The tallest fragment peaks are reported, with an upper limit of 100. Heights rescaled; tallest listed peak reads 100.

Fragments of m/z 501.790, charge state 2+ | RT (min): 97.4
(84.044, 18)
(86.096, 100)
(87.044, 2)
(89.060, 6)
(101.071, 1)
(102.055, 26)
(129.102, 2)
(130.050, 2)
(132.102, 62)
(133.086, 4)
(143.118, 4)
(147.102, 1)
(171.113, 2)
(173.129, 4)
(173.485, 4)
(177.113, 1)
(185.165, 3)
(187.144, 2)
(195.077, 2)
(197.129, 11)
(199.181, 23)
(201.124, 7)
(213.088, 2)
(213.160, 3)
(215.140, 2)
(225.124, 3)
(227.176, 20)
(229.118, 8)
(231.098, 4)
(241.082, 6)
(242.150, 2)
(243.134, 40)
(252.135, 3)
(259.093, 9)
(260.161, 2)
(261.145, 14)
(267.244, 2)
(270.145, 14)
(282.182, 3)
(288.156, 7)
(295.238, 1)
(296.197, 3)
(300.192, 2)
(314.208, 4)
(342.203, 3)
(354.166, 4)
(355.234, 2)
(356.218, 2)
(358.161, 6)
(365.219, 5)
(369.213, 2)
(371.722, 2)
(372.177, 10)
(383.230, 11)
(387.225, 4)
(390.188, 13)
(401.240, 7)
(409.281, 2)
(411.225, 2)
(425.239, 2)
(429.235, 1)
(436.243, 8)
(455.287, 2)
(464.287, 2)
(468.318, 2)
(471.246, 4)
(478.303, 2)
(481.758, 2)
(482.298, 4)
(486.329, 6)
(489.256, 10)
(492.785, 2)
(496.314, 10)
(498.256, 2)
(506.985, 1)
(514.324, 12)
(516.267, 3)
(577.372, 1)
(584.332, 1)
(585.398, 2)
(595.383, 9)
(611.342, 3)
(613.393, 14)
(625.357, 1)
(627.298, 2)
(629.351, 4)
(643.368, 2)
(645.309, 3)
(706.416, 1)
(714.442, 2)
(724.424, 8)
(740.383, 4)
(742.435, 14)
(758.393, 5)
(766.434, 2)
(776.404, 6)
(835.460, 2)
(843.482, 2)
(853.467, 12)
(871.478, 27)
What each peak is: 132.102 is y1, 261.145 is y2, 390.188 is y3, 489.256 is y4, 776.404 is y7, 227.176 is b2, 314.208 is b3, 401.240 is b4, 514.324 is b5, 613.393 is b6, 742.435 is b7, 871.478 is b8, 243.134 is y2-H2O, 372.177 is y3-H2O, 471.246 is y4-H2O, 584.332 is y5-H2O, 758.393 is y7-H2O, 296.197 is b3-H2O, 383.230 is b4-H2O, 496.314 is b5-H2O, 595.383 is b6-H2O, 724.424 is b7-H2O, 853.467 is b8-H2O, 199.181 is a2, 486.329 is a5, 585.398 is a6, 714.442 is a7, 843.482 is a8, 492.785 is prec-H2O++, 173.129 is internal LS-CO, 185.165 is internal IV-CO, 201.124 is internal LS, 213.160 is internal IV, 229.118 is internal VE, 231.098 is internal EE-CO, 241.082 is internal EE-H2O, 259.093 is internal EE, 270.145 is internal LSS-H2O, 282.182 is internal SIV-H2O, 288.156 is internal LSS, 300.192 is internal SIV, 342.203 is internal IVE, 358.161 is internal VEE, 387.225 is internal SSIV, 429.235 is internal SIVE, 84.044 is imm(E-H2O), 86.096 is imm(L/I), 102.055 is imm(E)
Peptide candidates:
1. LLSSIVEEL (prob. 0.99)
Calculated monoisotopic mass: 1001.5645 Da
Intensity explained: 81%
Bonds covered: 7 of 8
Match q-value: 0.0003
Observed mass: 1001.565 Da
Order not fixed by the main ion series: none

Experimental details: Sample origin: Homo sapiens. Experimental condition: run type: fraction series; strain: SK-N-MC expressing HLA-A*02:01; material: cells; health: Ewing sarcoma; treatment: interferon gamma; dose: 100 IU/mL; time: 24 h; extract: HLA class I peptides (bb7.2 immunoprecipitation); fraction: 3. Measurement was carried out with no protease digestion. Mass spectrometer Orbitrap Fusion, fragmentation HCD.